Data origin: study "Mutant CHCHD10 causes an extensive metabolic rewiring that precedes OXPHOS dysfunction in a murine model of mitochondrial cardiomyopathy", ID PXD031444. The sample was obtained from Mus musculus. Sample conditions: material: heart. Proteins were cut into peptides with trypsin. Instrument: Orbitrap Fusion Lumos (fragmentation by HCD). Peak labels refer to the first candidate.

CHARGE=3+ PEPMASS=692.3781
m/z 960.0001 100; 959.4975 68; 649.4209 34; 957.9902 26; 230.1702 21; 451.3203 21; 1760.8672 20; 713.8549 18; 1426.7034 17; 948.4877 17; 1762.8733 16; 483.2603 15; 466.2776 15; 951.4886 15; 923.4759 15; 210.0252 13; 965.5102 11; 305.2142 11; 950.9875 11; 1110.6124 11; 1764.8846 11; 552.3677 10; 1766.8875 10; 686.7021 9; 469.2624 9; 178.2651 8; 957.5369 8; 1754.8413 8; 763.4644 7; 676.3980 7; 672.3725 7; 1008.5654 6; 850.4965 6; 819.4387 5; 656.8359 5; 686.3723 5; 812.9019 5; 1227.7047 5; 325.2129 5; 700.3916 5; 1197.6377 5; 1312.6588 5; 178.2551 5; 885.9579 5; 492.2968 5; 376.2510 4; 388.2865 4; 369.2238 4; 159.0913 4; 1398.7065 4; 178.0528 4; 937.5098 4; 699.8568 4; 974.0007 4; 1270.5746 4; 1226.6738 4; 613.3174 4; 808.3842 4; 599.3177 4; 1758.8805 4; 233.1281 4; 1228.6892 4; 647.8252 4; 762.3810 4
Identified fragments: y1 = 451.3203, y2 = 552.3677, y3 = 649.4209, y3++ = 325.2129, y4 = 763.4644, y5 = 850.4965, y7 = 1110.6124, b6 = 965.5102, b6++ = 483.2603, b8++ = 613.3174, b9 = 1312.6588, b9++ = 656.8359, b10 = 1426.7034, b10++ = 713.8549, b11++ = 762.3810, b12++ = 812.9019, b4-NH3 = 672.3725, b5-NH3 = 819.4387, b6-NH3 = 948.4877, b9-H2O++ = 647.8252, a10 = 1398.7065, prec-H2O+++ = 686.3723, prec-NH3+++ = 686.7021, cleaved tag = 305.2142
Interpretation: [TMTpro]-GGNRFEPYSNPTK[TMTpro] (99%)
PTMs: a TMTpro tag on the N-terminus and a TMTpro tag on K13
Molecular formula: C80[13C]14H145N21[15N]4O27
Precursor error: +1.5 ppm
Share of listed intensity explained: 34%
Backbone bonds with an ion: 6 of 12
Protein match: Heterogeneous nuclear ribonucleoprotein M (Hnrnpm, Q9D0E1)
Residues: 56-68
Taxon: Mus musculus